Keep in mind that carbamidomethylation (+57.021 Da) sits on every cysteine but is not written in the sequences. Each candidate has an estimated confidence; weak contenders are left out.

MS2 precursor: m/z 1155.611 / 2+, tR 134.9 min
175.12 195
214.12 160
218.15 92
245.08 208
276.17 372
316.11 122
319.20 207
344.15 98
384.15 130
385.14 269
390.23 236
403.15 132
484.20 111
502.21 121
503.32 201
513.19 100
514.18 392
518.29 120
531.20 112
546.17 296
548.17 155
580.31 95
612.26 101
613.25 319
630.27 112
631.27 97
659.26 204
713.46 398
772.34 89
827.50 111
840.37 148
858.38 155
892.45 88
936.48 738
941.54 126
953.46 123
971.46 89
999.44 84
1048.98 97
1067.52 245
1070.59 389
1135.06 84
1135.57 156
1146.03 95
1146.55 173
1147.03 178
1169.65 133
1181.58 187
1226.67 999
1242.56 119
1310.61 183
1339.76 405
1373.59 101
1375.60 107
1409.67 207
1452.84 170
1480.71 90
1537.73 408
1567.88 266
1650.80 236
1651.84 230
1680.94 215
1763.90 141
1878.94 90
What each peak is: y2 +AK 218.15 | y3 +T 319.20 | y4 +A 390.23 | y5 +L 503.32 | y7 +PI 713.46 | y8 +N 827.50 | y9 +N 941.54 | y10 +E 1070.59 | y11 +V 1169.65 | y12 +G 1226.67 | y13 +L 1339.76 | y14 +L 1452.84 | y15 +D 1567.88 | y16 +L 1680.94 | b5 531.20 | b6 +V 630.27 | b8 +LD 858.38 | b9 +L 971.46 | b4-H2O 384.15 | b4-NH3 385.14 | b5-H2O 513.19 | b5-NH3 514.18 | b6-H2O 612.26 | b6-NH3 613.25 | b8-H2O 840.37 | b9-H2O 953.46 | b10-NH3 1067.52 | internal-DE 245.08 | internal-ADE 316.11 | internal-DEV 344.15 | internal-SADE 403.15
What it could be:
#1 QSADEVLDLLGVENNPILATAK | 99%
Mods: none | Chemical formula: C100H168N26O36 | Monoisotopic mass: 2309.2115 Da | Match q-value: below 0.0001 | Taxon: Ruegeria pomeroyi | Order taken from the database: Q1-E5, P16-I17, A21-K22

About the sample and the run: Organisms in this study: Alteromonas macleodii and Ruegeria pomeroyi DSS-3. Digestion protease: trypsin. The instrument used was Orbitrap Fusion.